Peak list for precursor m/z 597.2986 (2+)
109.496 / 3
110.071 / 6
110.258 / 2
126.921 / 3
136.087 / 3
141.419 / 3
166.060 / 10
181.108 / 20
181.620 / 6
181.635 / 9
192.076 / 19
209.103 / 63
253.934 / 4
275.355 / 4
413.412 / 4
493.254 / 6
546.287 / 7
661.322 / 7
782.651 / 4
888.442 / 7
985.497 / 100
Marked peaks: 546.287 -> y4, 661.322 -> y5, 888.442 -> y7, 985.497 -> y8, 493.254 -> y8²⁺, 209.103 -> b2, 181.108 -> a2, 110.071 -> H immonium
Candidates:
- AHPNLDEIER | 90%
Modified residues: none
Theoretical neutral mass: 1192.5836 Da
Mass error: -0.8 ppm
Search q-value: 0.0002
Residues the ladder does not order: A1-H2, N4-L5, E7-R10

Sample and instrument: The sample was taken from Arabidopsis thaliana. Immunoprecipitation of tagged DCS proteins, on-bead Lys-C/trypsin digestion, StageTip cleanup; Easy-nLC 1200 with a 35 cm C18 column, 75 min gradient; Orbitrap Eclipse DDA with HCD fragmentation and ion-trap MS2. Sample details: genotype: DCS3 overexpression (HA tag); treatment: immunoprecipitation bait DCS3 (HA tag). Peptides were generated by digestion with trypsin. Ion dissociation was performed by HCD.